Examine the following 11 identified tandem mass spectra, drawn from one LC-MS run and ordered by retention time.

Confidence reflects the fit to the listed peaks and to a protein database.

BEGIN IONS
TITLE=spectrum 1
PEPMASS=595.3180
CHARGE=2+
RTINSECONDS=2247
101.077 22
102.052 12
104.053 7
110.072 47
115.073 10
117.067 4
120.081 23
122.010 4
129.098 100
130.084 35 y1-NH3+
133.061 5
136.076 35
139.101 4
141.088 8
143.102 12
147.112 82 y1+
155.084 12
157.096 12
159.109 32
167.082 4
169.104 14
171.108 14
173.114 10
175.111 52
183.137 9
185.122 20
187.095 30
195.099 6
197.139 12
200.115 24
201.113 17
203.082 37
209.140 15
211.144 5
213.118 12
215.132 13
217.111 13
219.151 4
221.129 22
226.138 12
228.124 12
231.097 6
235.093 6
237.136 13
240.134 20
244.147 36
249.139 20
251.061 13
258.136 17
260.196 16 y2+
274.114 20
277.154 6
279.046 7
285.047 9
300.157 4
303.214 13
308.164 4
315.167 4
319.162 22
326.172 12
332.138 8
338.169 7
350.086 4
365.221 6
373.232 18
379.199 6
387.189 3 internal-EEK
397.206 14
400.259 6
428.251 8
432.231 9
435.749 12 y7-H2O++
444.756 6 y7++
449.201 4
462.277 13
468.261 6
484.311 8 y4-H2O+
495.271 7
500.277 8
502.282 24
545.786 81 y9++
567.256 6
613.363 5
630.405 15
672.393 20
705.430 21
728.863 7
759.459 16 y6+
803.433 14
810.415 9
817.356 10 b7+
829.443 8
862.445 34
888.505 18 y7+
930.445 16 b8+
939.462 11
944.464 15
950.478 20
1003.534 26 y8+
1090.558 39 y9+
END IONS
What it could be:
1. VSDEEKELIK [99%]
Organism: Gallus gallus; Residues whose order the peaks leave open: E5-E7

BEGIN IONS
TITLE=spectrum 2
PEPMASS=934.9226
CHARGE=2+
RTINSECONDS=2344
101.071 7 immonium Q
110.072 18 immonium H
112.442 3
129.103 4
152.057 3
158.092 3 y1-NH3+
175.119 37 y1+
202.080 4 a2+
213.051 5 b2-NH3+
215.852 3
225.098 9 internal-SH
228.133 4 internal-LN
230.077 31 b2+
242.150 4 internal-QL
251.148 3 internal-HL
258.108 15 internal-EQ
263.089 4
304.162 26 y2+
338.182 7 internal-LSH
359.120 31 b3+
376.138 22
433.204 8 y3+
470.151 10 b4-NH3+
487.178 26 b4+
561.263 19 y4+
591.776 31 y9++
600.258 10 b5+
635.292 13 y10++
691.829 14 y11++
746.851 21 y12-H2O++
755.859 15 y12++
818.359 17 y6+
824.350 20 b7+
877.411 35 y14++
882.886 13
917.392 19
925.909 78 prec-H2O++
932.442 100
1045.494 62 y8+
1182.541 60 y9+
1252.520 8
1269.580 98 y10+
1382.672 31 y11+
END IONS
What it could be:
1. DNEQLSHLNQEQEER [99%]
Organism: Gallus gallus; Residues whose order the peaks leave open: L8-N9, Q10-E11

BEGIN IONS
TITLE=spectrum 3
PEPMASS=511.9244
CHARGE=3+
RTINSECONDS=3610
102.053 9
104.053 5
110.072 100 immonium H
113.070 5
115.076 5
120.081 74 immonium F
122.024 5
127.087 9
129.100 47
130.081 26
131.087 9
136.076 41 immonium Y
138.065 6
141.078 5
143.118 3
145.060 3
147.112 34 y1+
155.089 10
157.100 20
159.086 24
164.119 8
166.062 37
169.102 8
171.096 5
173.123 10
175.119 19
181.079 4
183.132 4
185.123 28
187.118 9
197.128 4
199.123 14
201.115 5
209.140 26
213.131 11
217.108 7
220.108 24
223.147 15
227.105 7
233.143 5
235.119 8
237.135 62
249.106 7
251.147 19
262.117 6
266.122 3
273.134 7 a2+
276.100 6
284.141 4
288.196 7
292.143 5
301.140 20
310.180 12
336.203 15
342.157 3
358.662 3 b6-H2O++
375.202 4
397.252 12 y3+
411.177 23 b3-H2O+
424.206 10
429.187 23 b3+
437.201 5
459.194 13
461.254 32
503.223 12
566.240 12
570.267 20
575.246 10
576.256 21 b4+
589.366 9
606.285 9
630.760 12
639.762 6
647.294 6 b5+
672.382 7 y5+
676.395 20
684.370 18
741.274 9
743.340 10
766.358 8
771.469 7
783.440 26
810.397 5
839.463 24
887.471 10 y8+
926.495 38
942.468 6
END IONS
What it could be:
1. HYQFASGAFQHIK [98%]
Organism: Gallus gallus; Residues whose order the peaks leave open: H1-Q3, S6-A8, F9-Q10, H11-I12

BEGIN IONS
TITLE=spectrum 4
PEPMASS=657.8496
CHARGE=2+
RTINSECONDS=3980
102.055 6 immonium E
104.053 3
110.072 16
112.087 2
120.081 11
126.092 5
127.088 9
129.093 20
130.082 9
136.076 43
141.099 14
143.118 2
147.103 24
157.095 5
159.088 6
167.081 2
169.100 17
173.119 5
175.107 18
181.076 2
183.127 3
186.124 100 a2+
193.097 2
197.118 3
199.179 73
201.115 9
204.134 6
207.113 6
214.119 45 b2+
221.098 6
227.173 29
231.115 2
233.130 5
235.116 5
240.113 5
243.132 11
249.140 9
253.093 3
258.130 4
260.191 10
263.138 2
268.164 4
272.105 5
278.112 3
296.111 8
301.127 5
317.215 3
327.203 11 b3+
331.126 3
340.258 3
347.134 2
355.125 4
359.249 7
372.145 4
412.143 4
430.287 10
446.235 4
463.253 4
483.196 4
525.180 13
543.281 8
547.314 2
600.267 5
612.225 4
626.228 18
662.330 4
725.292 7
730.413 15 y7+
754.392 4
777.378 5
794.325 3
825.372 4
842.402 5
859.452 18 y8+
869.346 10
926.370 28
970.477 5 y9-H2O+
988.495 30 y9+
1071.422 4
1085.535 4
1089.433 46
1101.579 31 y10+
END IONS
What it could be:
1. NVLEEGNEAVIK [90%]
Organism: Gallus gallus; Residues whose order the peaks leave open: N1-V2, G6-K12

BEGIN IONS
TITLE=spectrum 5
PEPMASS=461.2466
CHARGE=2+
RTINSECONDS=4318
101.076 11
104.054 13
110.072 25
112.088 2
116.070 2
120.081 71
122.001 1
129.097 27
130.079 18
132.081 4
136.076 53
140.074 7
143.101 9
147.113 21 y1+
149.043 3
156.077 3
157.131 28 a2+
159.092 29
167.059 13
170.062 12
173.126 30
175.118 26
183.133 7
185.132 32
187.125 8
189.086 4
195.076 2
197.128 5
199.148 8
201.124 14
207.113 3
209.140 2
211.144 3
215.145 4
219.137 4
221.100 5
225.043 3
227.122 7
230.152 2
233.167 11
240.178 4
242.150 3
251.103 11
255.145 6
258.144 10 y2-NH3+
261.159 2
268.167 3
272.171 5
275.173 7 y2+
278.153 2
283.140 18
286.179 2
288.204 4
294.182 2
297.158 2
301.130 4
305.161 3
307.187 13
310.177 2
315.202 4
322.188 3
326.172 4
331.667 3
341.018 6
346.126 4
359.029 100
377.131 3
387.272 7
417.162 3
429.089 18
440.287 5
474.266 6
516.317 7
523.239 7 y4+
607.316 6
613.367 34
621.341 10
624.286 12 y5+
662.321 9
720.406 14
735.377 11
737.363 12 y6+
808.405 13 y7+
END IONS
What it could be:
1. IALTC(+45.99)VQK [90%]
Organism: Gallus gallus; Residues whose order the peaks leave open: C5-V6

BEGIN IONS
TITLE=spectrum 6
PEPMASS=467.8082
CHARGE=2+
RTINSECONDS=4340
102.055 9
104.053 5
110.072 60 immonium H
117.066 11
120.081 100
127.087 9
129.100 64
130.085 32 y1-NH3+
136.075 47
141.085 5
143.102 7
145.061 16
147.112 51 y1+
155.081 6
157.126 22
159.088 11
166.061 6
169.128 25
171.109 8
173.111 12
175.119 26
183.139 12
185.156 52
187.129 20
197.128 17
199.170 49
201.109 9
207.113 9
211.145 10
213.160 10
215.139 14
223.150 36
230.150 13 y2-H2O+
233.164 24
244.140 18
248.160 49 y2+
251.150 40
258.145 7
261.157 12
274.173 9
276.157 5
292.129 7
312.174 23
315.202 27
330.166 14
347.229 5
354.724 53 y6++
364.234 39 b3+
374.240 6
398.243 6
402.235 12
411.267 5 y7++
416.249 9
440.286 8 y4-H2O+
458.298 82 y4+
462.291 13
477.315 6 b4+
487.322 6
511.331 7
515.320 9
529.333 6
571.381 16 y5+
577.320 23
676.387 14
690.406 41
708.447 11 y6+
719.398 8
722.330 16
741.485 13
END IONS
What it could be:
1. LIHIPLTK [99%]
Residues whose order the peaks leave open: P5-L6

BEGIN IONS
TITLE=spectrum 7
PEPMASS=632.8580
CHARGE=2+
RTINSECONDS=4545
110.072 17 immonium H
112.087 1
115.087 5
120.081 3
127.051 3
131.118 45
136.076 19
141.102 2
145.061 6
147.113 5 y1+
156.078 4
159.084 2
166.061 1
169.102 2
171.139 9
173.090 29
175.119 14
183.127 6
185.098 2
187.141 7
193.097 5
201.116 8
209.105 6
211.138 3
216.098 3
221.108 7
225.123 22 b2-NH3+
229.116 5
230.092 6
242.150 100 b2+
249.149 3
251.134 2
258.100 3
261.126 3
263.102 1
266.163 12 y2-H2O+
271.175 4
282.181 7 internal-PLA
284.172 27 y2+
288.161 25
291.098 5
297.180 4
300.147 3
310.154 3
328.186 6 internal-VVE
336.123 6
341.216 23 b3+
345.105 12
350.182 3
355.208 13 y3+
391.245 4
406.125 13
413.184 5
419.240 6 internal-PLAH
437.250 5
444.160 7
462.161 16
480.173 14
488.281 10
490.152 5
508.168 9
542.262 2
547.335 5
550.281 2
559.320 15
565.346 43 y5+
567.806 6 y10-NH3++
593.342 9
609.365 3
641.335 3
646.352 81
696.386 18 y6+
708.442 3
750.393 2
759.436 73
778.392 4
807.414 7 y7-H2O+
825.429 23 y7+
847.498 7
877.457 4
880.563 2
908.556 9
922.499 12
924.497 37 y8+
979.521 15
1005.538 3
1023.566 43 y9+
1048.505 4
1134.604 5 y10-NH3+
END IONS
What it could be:
1. LQVVEMPLAHK [99%]
Organism: Gallus gallus; Residues whose order the peaks leave open: L1-Q2, P7-L8

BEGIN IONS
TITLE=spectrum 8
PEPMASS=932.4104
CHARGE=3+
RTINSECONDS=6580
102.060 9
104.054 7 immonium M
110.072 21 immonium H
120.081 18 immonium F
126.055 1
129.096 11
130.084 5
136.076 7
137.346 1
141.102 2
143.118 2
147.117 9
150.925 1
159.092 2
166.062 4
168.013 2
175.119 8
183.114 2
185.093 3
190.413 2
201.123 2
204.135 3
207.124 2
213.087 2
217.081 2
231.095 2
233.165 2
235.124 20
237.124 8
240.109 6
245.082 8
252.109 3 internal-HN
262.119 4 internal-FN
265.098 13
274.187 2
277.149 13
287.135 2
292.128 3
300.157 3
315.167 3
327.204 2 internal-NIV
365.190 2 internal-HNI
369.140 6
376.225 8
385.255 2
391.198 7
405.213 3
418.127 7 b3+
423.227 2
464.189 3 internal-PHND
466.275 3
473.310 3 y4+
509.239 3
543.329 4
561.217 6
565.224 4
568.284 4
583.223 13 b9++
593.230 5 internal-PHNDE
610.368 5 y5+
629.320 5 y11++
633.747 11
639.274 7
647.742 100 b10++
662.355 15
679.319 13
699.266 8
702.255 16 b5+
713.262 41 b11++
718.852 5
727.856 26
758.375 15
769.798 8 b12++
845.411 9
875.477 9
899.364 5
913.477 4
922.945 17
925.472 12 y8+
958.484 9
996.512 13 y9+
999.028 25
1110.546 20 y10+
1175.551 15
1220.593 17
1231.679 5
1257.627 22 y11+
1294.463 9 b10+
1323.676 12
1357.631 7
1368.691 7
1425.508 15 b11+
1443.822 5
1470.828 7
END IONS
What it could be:
1. (+42.01)-MEDFHPHNDEMIFNADEAHNIVK [99%]
Organism: Gallus gallus; Residues whose order the peaks leave open: M1-D3, F4-H5, P6-D9, D16-A18, N20-K23

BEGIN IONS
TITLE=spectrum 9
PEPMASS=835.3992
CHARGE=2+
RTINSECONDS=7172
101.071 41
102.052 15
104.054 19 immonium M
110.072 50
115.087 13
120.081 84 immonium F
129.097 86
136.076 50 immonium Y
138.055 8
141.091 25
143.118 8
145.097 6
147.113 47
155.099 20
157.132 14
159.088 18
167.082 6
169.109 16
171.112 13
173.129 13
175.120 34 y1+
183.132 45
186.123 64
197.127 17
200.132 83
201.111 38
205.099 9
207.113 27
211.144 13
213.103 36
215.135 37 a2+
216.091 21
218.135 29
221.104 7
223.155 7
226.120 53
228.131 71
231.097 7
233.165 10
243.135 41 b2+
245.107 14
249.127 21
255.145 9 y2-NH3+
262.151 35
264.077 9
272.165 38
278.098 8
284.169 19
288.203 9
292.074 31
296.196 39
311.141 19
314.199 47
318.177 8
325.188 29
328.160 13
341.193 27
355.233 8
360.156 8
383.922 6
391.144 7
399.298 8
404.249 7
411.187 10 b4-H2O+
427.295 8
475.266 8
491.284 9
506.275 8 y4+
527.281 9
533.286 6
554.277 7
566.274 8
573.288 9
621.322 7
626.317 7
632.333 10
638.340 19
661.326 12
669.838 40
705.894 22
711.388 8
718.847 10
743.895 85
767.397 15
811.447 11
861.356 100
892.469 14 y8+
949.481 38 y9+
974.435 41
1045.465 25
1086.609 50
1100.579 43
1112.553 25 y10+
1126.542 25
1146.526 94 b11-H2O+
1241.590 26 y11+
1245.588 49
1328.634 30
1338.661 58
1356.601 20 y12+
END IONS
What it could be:
1. EIADEYGGVMVSFPR [99%]
Organism: Gallus gallus; Residues whose order the peaks leave open: E1-I2, G8-V11, S12-P14

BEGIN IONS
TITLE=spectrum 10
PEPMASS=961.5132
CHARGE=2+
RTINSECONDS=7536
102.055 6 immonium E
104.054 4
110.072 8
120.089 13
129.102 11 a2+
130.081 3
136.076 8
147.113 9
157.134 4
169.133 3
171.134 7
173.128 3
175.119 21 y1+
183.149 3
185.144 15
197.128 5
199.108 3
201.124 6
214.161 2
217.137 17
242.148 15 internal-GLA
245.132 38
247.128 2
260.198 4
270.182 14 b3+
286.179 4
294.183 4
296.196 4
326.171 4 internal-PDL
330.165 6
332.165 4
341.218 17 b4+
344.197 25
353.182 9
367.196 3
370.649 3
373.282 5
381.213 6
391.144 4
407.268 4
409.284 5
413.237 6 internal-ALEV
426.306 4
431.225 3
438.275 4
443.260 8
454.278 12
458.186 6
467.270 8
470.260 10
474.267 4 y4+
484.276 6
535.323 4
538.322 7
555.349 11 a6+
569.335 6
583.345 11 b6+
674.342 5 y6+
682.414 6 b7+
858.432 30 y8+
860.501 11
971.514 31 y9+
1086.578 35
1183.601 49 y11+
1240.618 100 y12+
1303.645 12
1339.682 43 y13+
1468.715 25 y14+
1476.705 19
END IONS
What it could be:
1. VGLALEVGPDLPSAEAIDR [99%]
Residues whose order the peaks leave open: V1-L3, P9-D10, P12-S13, A14-E15, A16-D18

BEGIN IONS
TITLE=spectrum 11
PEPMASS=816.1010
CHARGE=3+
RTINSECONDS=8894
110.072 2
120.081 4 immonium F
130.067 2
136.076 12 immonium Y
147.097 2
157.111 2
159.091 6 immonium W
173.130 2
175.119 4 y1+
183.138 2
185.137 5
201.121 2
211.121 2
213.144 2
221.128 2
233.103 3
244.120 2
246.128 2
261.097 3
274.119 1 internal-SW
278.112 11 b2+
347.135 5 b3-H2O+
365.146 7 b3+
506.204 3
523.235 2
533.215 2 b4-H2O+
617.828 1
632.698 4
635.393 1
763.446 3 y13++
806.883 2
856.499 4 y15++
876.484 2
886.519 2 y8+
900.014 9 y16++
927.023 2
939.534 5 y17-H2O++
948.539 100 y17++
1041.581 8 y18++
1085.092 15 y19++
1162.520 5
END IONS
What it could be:
1. YNSWPSSVQELLRPTFPGVIR [90%]
Organism: Gallus gallus; Residues whose order the peaks leave open: Y1-N2, S7-V8, Q9-R13, P14-I20

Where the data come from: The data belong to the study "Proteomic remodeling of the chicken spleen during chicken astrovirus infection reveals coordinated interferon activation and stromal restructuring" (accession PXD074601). The sample originates from Gallus gallus. The study asks how chicken astrovirus infection, linked to white chick syndrome, changes the spleen proteome. Twenty-one-day-old specific-pathogen-free White Leghorn chickens were orally infected with the virus or given PBS, and spleens taken 4 days later were compared by label-free quantitative proteomics and integrated with earlier RNA-seq data. The sample: strain: specific-pathogen-free White Leghorn; material: spleen; time: 4 days post-infection. Proteins were cut into peptides with trypsin. Data acquired on Q Exactive.